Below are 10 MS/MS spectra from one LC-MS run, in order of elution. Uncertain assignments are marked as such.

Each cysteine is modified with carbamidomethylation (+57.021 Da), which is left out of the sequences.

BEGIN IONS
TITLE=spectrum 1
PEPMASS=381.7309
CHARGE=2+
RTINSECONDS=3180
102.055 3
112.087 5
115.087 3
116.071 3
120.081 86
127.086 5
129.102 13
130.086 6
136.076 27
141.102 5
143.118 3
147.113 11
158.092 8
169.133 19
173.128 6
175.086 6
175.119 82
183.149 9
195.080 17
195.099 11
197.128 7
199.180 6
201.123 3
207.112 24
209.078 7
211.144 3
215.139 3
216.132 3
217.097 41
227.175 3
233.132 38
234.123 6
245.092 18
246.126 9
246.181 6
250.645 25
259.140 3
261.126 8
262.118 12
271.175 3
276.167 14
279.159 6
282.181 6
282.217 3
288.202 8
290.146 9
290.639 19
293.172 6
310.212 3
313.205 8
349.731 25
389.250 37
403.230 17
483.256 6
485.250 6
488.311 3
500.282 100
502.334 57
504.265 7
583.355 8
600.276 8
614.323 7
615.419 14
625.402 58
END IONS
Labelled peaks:
y1 147.113
y4 389.250
y5 502.334
y6 615.419
b2 261.126
y1-H2O 129.102
y1-NH3 130.086
b2-CH4SO 197.128
b3-CH4SO 310.212
a2 233.132
precursor-CH4SO++ 349.731
Rank 1: M(+15.99)ILKGGK (prob. 0.45); or M(+15.99)LLKGGK (prob. 0.45)

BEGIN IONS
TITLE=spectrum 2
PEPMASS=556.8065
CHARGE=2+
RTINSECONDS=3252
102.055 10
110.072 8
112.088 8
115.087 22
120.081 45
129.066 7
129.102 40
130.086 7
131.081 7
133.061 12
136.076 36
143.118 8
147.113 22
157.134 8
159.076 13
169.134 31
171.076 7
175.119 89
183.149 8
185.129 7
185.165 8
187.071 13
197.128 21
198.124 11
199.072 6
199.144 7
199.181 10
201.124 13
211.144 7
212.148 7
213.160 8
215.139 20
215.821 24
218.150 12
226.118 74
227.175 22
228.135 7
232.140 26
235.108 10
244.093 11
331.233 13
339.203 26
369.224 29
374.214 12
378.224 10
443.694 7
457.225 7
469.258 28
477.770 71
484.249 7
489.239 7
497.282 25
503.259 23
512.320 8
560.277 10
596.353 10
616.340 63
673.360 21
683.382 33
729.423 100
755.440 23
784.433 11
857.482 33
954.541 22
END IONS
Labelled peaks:
y1 175.119
y3 374.214
y4 503.259
y5 616.340
y6 729.423
y7 857.482
y8 954.541
y8++ 477.770
b2 159.076
y8-NH3++ 469.258
a2 131.081
a3 228.135
internal PQL 339.203
E immonium 102.055
R-NH3 immonium 112.088
Rank 1: ASPQLLEQAR (prob. 0.99)
Theoretical neutral mass: 1111.5986 Da
Error: -0.1 ppm

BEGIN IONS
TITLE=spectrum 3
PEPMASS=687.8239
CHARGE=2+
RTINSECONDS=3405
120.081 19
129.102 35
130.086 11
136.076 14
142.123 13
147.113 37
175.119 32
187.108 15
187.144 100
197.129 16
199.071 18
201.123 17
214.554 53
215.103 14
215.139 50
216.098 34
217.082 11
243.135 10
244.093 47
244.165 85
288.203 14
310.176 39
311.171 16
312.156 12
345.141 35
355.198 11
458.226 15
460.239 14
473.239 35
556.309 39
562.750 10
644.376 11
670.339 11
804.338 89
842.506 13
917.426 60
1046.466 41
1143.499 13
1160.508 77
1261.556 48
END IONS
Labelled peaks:
y1 147.113
y2 310.176
y3 473.239
y6 804.338
y7 917.426
y8 1046.466
y9 1160.508
y10 1261.556
b2 215.139
b4 458.226
y1-H2O 129.102
y1-NH3 130.086
b2-H2O 197.129
b3-H2O 311.171
b3-NH3 312.156
a2 187.144
internal SE-H2O 199.071
internal TN 216.098
internal SE 217.082
internal EI 243.135
internal NE 244.093
internal TNE 345.141
Y immonium 136.076
Rank 1: ITNEIDSEYYK (prob. 0.99)
Theoretical neutral mass: 1373.6351 Da
Error: -1.3 ppm

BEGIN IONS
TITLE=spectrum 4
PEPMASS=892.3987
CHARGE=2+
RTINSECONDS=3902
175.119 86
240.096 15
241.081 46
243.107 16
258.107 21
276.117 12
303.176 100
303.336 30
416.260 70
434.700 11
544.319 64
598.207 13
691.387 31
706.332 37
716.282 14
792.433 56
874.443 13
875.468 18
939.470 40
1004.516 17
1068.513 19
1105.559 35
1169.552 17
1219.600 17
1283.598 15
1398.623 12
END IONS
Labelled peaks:
y1 175.119
y2 303.176
y3 416.260
y4 544.319
y5 691.387
y6 792.433
y7 939.470
y8 1068.513
y9 1169.552
y10 1283.598
b6 716.282
y7-CH4SO 875.468
y8-CH4SO 1004.516
y9-CH4SO 1105.559
y10-CH4SO 1219.600
b2-H2O 241.081
b5-NH3 598.207
internal EQ-H2O 240.096
internal QN 243.107
internal EQ 258.107
Rank 1: (+42.01)-SEQNNTEM(+15.99)TFQIQR (prob. 0.95)
Theoretical neutral mass: 1782.7843 Da
Error: -0.8 ppm

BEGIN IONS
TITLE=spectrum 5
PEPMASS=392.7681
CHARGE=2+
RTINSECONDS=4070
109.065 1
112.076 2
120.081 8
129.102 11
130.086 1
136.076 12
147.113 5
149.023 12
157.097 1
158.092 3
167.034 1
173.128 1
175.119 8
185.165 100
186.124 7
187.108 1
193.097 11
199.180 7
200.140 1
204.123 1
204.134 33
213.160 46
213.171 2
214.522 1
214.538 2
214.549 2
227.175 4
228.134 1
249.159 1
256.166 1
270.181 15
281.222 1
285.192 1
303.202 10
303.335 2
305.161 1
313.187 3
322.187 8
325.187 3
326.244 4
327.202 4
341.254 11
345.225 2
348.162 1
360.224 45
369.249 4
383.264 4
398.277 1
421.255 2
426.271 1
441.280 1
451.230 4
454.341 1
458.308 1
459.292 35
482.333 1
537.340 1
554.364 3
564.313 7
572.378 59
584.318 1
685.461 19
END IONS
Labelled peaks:
y1 147.113
y2 204.134
y3 303.202
y4 360.224
y5 459.292
y6 572.378
y7 685.461
b2 213.160
b3 326.244
b5 482.333
y1-H2O 129.102
y1-NH3 130.086
y2-H2O 186.124
y2-NH3 187.108
y3-H2O 285.192
a2 185.165
a5 454.341
internal VG 157.097
internal LL-CO 199.180
internal LL 227.175
internal VGV 256.166
internal LVG 270.181
internal VGVG 313.187
internal LVGV 369.249
internal LLVG 383.264
Rank 1: VLLVGVGK (prob. 0.99)
Theoretical neutral mass: 783.5218 Da
Error: -0.2 ppm

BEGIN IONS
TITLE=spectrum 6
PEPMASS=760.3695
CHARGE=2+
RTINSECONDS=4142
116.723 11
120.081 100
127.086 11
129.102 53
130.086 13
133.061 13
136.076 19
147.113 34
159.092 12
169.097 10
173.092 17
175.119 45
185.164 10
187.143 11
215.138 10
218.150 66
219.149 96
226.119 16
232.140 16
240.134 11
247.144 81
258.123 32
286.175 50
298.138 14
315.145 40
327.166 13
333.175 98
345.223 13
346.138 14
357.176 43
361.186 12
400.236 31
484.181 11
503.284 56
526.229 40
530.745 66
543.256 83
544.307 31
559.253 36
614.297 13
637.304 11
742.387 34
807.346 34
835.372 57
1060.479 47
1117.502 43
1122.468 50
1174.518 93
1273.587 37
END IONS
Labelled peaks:
y1 175.119
y2 232.140
y8 835.372
y10 1060.479
y10++ 530.745
y11 1117.502
y11++ 559.253
y12 1174.518
y13 1273.587
y13++ 637.304
b2 247.144
b8 742.387
a2 219.149
internal LT-CO 187.143
internal LT 215.138
internal PQ 226.119
F immonium 120.081
Rank 1: FVVGGPQGDCGLTGR (prob. 0.98)
Theoretical neutral mass: 1518.7249 Da
Error: -0.3 ppm

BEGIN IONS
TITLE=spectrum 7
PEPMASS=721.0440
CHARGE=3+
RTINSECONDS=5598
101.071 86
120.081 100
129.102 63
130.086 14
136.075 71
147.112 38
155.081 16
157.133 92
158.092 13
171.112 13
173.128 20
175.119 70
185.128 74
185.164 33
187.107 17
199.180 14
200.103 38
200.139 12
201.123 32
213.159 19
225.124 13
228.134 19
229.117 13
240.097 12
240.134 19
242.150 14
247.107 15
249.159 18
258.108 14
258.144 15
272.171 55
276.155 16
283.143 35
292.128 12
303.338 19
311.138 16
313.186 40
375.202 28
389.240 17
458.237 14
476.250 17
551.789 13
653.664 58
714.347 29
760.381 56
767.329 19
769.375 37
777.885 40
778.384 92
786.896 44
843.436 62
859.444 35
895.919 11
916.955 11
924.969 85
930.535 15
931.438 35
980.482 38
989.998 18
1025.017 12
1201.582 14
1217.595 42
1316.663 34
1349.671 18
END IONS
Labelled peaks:
y1 147.112
y2 276.155
y3 389.240
y6 760.381
y7 859.444
y9++ 551.789
y10 1217.595
y11 1316.663
y13++ 786.896
y14++ 843.436
y15++ 924.969
b2 185.128
b3 313.186
b4 476.250
y1-H2O 129.102
y1-NH3 130.086
y2-H2O 258.144
y12-NH3++ 714.347
y13-H2O++ 777.885
y13-NH3++ 778.384
y16-NH3++ 980.482
b4-H2O 458.237
a2 157.133
internal AQ 200.103
internal QV-CO 200.139
internal QV 228.134
internal QE-H2O 240.097
internal IQ 242.150
internal QE 258.108
internal QY 292.128
Q immonium 101.071
Y immonium 136.075
Rank 1: LAQYIQQVDDKVNQELEK (prob. 0.99)
Theoretical neutral mass: 2160.1063 Da
Error: +1.8 ppm

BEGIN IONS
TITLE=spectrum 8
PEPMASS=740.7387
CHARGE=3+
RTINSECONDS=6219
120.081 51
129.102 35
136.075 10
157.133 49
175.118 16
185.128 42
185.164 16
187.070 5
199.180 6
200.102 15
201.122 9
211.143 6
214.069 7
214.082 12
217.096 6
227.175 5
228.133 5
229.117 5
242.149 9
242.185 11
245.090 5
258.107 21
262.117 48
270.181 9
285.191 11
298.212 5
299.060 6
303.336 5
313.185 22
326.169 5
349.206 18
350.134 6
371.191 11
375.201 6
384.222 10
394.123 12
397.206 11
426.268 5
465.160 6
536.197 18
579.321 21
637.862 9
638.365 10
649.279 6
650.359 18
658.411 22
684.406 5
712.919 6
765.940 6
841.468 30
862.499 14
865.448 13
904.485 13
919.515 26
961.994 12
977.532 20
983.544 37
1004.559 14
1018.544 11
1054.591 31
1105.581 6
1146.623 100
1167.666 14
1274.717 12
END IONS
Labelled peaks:
y1 175.118
y5 579.321
y6 650.359
y8 865.448
y11 1146.623
y12 1274.717
y12++ 637.862
y17++ 904.485
y18++ 961.994
y19++ 1018.544
b2 185.128
b3 298.212
a2 157.133
internal DAA 258.107
internal YDA 350.134
internal DAAL 371.191
internal AGFV 375.201
internal DYD 394.123
internal DYDA 465.160
F immonium 120.081
Y immonium 136.075
y12++ isotope 638.365
Rank 1: ALIDYDAALKPALSQAGFVTR (prob. 0.90)
Theoretical neutral mass: 2219.1950 Da
Error: -0.3 ppm
Likely interfering peptide: AGALIAPIQIVEER (2+), giving b3 200.102, b4 313.185, b5 426.268, y8 983.544, y9 1054.591, y10 1167.666

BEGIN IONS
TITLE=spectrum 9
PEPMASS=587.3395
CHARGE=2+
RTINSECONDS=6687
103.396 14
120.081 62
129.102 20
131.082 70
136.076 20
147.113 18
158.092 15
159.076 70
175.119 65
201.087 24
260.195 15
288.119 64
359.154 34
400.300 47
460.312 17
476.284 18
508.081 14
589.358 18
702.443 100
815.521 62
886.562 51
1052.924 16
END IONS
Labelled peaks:
y1 147.113
y2 260.195
y4 460.312
y5 589.358
y6 702.443
y7 815.521
y8 886.562
b2 159.076
b3 288.119
b4 359.154
y1-H2O 129.102
a2 131.082
internal AE 201.087
Rank 1: SAEAILESLIK (prob. 0.99)
Theoretical neutral mass: 1172.6653 Da
Error: -0.7 ppm
Species: Stylophora pistillata

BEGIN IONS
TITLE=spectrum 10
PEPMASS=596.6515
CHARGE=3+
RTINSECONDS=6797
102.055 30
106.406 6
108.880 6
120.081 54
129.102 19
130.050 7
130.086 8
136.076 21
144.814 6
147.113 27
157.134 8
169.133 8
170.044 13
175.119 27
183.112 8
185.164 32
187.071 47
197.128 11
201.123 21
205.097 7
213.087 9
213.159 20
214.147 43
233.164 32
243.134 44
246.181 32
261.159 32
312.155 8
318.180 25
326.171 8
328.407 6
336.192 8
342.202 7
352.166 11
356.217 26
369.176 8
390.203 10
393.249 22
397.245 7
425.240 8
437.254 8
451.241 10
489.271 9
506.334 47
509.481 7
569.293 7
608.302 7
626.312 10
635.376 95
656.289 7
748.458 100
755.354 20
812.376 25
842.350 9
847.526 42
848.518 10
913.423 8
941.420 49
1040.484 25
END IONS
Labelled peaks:
y1 147.113
y2 246.181
y3 393.249
y4 506.334
y5 635.376
y6 748.458
y7 847.526
b2 197.128
b3 312.155
b4 425.240
b6 569.293
b7 626.312
b8 755.354
b9 812.376
b10 941.420
b11 1040.484
y1-H2O 129.102
y1-NH3 130.086
b7-H2O 608.302
a2 169.133
a4 397.245
a10 913.423
internal VI-CO 185.164
internal GE 187.071
internal PD 213.087
internal VI 213.159
internal LF-CO 233.164
internal IE 243.134
internal LF 261.159
internal PDI 326.171
internal EVI 342.202
internal IEL 356.217
internal ELF 390.203
internal ELFV 489.271
E immonium 102.055
F immonium 120.081
Rank 1: VPDIGSGEGEVIELFVK (prob. 0.95); or PVDIGSGEGEVIELFVK (prob. 0.05)
Theoretical neutral mass: 1786.9353 Da
Error: -1.5 ppm

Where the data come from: Protease: trypsin. These spectra were measured on Q Exactive HF.